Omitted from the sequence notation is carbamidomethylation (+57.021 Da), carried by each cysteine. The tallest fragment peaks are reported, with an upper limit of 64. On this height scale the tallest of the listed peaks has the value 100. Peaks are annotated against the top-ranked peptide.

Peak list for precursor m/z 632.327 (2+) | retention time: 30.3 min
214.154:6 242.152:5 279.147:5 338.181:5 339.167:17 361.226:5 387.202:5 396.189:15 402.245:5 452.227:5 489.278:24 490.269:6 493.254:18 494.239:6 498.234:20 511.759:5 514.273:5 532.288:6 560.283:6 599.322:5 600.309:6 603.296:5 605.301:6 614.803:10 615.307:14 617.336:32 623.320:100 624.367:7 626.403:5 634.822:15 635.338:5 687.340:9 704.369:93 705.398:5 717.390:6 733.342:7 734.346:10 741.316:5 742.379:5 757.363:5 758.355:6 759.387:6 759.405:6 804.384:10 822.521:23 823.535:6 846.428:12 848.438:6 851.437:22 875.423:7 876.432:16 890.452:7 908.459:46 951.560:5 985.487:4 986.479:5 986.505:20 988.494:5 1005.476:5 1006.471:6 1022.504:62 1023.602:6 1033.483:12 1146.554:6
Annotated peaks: 402.245 y3 +NLR, 489.278 y4 +S, 617.336 y5 +Q, 704.369 y6 +S, 851.437 y7 +F, 908.459 y8 +G, 1022.504 y9 +N, 511.759 y9++, 242.152 b2 +QL, 560.283 b5 +NGF, 599.322 y5-H2O, 600.309 y5-NH3, 687.340 y6-NH3, 890.452 y8-H2O, 1005.476 y9-NH3, 338.181 b3-H2O, 339.167 b3-NH3, 396.189 b4-NH3, 757.363 b7-H2O, 214.154 a2, 532.288 a5, 623.320 precursor-H2O++, 1006.471 y9-NH3 isotope
Possible peptides:
#1 QLNGFSQSNLR 99%
Molecular formula: C53H86N18O18; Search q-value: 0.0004; Observed mass: 1262.639 Da; Order not fixed by the main ion series: Q1-L2, N9-R11

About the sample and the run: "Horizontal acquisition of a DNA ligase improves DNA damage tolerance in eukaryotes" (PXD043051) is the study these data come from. Source species: Adineta vaga. The sample: material: whole animal soluble protein extract. The enzyme used for digestion was trypsin. Mass spectrometer used: timsTOF Pro.